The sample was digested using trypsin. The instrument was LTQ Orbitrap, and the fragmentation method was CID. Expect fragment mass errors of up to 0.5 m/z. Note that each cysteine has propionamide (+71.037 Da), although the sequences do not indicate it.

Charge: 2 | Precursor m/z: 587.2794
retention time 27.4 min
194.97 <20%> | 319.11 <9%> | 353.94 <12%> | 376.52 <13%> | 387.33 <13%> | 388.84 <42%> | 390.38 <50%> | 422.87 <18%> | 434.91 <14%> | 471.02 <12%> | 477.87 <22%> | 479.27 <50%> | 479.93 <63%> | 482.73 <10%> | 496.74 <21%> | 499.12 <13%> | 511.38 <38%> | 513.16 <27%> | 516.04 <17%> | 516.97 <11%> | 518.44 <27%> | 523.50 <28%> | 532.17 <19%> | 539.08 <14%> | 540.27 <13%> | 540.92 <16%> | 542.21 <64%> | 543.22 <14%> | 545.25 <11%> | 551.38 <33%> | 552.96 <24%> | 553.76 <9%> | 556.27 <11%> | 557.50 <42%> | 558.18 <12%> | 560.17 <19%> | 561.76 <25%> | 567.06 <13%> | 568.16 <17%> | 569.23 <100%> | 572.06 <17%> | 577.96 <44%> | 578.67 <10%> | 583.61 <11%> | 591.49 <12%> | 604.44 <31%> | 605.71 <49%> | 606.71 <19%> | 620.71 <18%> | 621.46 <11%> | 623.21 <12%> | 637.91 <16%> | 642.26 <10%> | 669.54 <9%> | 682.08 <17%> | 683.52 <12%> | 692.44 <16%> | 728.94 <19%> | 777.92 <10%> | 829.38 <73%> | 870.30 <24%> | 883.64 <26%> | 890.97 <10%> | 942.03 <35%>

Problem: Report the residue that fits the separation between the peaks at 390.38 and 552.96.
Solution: Delta = 162.58; match: tyrosine (Y) (residue mass 163.06).

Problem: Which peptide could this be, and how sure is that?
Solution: SEKFEYGTGR
Match probability: 0.99

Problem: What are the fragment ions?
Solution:
829.38 y7
479.27 y8^2
390.38 y4
577.96 p-H2O^2
552.96 y5
682.08 y6